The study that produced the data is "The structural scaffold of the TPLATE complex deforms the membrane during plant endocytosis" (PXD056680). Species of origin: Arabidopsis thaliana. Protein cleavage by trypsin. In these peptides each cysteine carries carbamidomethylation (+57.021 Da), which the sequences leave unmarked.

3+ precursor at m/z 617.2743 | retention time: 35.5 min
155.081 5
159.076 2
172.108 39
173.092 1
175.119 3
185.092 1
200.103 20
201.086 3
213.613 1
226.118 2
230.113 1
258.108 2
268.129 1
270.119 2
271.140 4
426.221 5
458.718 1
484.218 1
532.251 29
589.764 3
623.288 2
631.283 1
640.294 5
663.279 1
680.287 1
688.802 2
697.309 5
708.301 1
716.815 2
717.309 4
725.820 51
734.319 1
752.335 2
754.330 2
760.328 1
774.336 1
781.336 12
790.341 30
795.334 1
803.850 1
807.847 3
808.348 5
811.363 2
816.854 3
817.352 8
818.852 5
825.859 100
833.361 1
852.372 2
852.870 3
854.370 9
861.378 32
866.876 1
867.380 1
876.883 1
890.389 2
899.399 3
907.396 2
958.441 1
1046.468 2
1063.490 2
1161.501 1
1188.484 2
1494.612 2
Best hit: PSTPAAHDDFSNNSFSR
Reliability: fairly high, 90%
Modifications: none | Precursor error: -0.9 ppm | Share of listed intensity explained: 4% | Cleavages seen: 8 of 16 | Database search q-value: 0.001 | Measured neutral mass: 1848.801 Da | Termini: one end was not made by the enzyme | Order taken from the database: T3-P4, S11-S16
Marked peaks: 175.119 -> y1, 811.363 -> y7, 958.441 -> y8, 1188.484 -> y10, 663.279 -> y11++, 734.319 -> y13++, 833.361 -> y15++, 876.883 -> y16++, 185.092 -> b2, 774.336 -> y14-NH3++, 268.129 -> b3-H2O